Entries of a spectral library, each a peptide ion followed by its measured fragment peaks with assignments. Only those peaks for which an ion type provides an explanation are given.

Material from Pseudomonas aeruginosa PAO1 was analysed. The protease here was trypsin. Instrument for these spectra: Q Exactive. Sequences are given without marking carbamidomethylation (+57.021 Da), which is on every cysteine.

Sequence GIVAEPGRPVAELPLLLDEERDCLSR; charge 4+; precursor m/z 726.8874
* (270.180,0.237) b3
* (300.155,0.067) VAE internal
* (311.181,0.052) PGR internal
* (341.217,0.088) b4
* (358.158,0.034) LDE internal
* (403.700,0.038) y6 2+
* (442.265,0.057) a5
* (468.218,0.028) y7 2+
* (470.260,0.051) b5
* (532.741,0.115) y8 2+
* (535.263,0.095) y4
* (539.271,0.041) y13 3+
* (808.408,0.250) y13 2+
* (812.428,1.000) y21 3+
* (855.443,0.234) y22 3+
* (855.775,0.414) y22 3+ 13C
* (864.946,0.031) y14 2+
* (879.120,0.688) y23 3+
* (912.146,0.458) y24 3+
* (912.478,0.871) y24 3+ 13C
* (964.989,0.037) y16 2+
* (1063.049,0.146) y18 2+
* (1176.630,0.037) b12
* (1275.565,0.031) y10-NH3
Confidence in the match: 99%

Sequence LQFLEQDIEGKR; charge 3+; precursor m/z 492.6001
* (102.055,0.230) immonium E
* (112.086,0.067) immonium R-NH3
* (120.081,0.837) immonium F
* (158.092,0.079) y1-NH3
* (175.119,0.800) y1
* (225.123,0.306) b2-NH3
* (242.149,0.731) b2
* (300.155,0.199) IEG internal
* (360.235,0.362) y3
* (372.189,0.101) b3-NH3
* (389.218,0.196) b3
* (390.200,0.066) FLE internal
* (414.219,0.074) y7-H2O 2+
* (478.740,0.288) y8-H2O 2+
* (487.747,0.273) y8 2+
* (489.278,0.624) y4
* (544.290,0.344) y9 2+
* (602.361,0.341) y5
* (617.826,0.454) y10 2+
* (717.388,0.587) y6
* (828.418,0.121) y7-NH3
* (845.446,0.626) y7
* (956.470,0.205) y8-H2O
* (974.491,1.000) y8
Confidence in the match: 99%

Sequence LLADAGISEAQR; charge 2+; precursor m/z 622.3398
* (86.097,1.000) immonium L/I
* (101.071,0.071) immonium Q
* (175.118,0.466) y1
* (187.070,0.071) AD internal
* (199.180,0.745) a2
* (227.175,0.409) b2
* (590.288,0.417) y5
* (703.374,0.096) y6
* (760.393,0.475) y7
* (946.455,0.362) y9
* (1017.493,0.758) y10
Confidence in the match: 90%

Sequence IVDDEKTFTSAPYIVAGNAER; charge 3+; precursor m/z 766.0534
* (169.097,0.020) AP internal
* (175.118,0.131) y1
* (185.165,0.312) a2
* (213.159,0.203) b2
* (233.128,0.353) PY-CO internal
* (249.123,0.023) TF internal
* (261.123,0.425) PY internal
* (328.186,0.031) b3
* (332.159,0.023) APY internal
* (374.206,0.227) PYI internal
* (473.274,0.023) PYIV internal
* (489.242,0.083) y4
* (529.237,0.019) y5-NH3
* (544.316,0.018) PYIVA internal
* (545.288,0.114) y10 2+
* (546.263,0.761) y5
* (559.771,0.024) b10-H2O 2+
* (560.275,0.027) b10-H2O 2+ 13C
* (572.259,0.019) b5
* (595.291,0.054) b11-H2O 2+
* (604.294,0.029) b11 2+
* (617.299,0.817) y6
* (652.822,0.025) b12 2+
* (699.337,0.021) y7-NH3
* (700.353,0.030) b6
* (716.368,1.000) y7
* (734.354,0.018) b13 2+
* (801.395,0.057) b7
* (829.452,0.464) y8
* (930.451,0.021) b8-H2O
* (992.510,0.213) y9
* (1031.496,0.032) b9-H2O
* (1089.569,0.559) y10
* (1136.544,0.025) b10
* (1160.605,0.022) y11
* (1189.577,0.133) b11-H2O
* (1207.587,0.321) b11
* (1247.627,0.022) y12
* (1467.712,0.113) b13
Confidence in the match: 99%

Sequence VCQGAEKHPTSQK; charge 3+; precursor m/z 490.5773
* (110.072,0.094) immonium H
* (129.102,0.611) y1-H2O
* (130.087,0.192) y1-NH3
* (133.043,0.086) immonium C(cam)
* (147.114,0.108) y1
* (232.112,0.259) a2
* (258.145,0.082) y2-NH3
* (260.107,0.443) b2
* (280.655,0.230) y5 2+
* (289.098,0.112) CQ internal
* (362.204,0.065) y3
* (457.555,0.306) y12 3+
* (541.784,0.748) y10 2+
* (560.305,1.000) y5
* (596.809,0.438) y11-H2O 2+
* (597.303,0.684) y11-NH3 2+
* (605.812,0.223) y11 2+
* (679.354,0.077) y6-H2O
* (685.828,0.570) y12 2+
* (697.365,0.211) y6
Confidence in the match: 99%